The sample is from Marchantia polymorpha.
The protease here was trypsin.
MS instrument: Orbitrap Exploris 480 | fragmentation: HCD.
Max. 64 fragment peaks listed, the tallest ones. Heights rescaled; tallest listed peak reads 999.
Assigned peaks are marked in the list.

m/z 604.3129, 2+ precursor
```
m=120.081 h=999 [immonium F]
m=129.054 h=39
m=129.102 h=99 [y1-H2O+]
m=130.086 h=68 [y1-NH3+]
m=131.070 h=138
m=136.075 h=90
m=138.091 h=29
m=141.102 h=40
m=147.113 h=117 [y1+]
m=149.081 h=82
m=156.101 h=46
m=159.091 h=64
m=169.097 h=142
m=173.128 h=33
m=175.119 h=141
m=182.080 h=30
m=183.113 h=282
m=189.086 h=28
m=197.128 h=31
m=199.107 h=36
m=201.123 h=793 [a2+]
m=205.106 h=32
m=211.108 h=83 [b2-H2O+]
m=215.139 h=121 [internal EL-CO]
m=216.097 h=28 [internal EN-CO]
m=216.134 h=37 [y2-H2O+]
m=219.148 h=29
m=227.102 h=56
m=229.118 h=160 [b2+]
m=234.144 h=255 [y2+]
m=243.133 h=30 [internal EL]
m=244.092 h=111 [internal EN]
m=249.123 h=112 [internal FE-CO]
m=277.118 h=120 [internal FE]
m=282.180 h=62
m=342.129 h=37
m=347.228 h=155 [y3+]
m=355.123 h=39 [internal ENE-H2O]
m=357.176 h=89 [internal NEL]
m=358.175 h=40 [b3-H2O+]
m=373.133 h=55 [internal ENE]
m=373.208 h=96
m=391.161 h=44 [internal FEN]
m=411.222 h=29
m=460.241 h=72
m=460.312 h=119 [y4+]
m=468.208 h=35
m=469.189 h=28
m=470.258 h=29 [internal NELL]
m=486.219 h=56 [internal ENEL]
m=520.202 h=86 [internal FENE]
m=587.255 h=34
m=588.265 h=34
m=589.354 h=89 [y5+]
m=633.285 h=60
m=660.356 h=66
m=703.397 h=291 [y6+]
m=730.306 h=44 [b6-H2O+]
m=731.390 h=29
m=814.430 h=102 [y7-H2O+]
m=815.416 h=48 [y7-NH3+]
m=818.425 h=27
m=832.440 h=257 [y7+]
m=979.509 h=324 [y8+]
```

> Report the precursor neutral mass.
1206.611 Da, from (m/z − 1.00728) × 2.

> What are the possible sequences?
EVFENELLSK, 0.99

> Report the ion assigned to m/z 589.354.
m/z 589.354 is y5+: the last 5 residues (ELLSK), charge 1+.